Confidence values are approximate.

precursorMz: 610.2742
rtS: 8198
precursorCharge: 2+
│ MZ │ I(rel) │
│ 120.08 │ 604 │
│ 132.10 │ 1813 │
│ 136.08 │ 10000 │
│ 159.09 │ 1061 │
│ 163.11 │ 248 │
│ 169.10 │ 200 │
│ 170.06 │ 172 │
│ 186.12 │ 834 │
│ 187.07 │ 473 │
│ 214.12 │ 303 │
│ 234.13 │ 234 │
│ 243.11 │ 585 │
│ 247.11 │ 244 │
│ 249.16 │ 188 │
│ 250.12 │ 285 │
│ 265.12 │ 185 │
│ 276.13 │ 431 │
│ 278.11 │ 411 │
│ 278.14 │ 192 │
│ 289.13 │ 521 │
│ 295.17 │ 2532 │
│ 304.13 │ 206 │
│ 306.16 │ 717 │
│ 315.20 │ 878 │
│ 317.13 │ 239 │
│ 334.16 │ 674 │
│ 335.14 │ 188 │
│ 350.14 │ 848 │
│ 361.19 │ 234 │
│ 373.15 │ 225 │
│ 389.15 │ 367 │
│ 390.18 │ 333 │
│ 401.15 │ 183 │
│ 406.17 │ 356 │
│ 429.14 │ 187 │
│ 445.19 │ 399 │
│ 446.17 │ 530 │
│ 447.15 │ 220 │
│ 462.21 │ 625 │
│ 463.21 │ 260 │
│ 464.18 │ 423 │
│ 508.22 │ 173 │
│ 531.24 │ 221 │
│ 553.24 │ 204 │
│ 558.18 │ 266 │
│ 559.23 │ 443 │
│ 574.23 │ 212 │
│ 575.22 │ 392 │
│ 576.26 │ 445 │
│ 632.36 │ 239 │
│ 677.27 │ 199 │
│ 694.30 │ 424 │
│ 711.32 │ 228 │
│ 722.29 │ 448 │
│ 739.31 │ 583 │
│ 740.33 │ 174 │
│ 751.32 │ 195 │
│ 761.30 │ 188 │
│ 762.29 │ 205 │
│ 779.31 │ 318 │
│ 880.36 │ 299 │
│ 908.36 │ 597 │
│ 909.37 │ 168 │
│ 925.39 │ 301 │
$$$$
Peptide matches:
- WFQNYGEYL | 99%
Modified residues: none | Molecular formula: C60H74N12O16 | Calculated monoisotopic mass: 1218.5346 Da | Precursor error: -0.6 ppm | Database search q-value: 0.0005 | Order not fixed by the main ion series: W1-F2, G6-E7
Assignments: 132.10 y1, 295.17 y2, 334.16 b2, 462.21 b3, 576.26 b4, 739.31 b5, 925.39 b7, 740.33 y6-H2O, 445.19 b3-NH3, 559.23 b4-NH3, 722.29 b5-NH3, 779.31 b6-NH3, 908.36 b7-NH3, 306.16 a2, 187.07 internal GE, 243.11 internal QN, 250.12 internal NY-CO, 276.13 internal FQ, 278.11 internal NY, 335.14 internal NYG, 350.14 internal YGE, 390.18 internal FQN, 406.17 internal QNY, 464.18 internal NYGE, 553.24 internal FQNY, 120.08 immonium F, 136.08 immonium Y, 159.09 immonium W

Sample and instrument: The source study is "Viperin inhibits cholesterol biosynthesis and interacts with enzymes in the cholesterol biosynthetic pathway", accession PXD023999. The origin of the sample is Homo sapiens. Recorded for this sample: strain: HEK293T; material: cells; genotype: 3x-FLAG-viperin overexpression; treatment: anti-FLAG pull-down; extract: anti-FLAG immunoprecipitation. The enzyme used for digestion was trypsin. Instrument used: Orbitrap Fusion. Fragmentation used: HCD.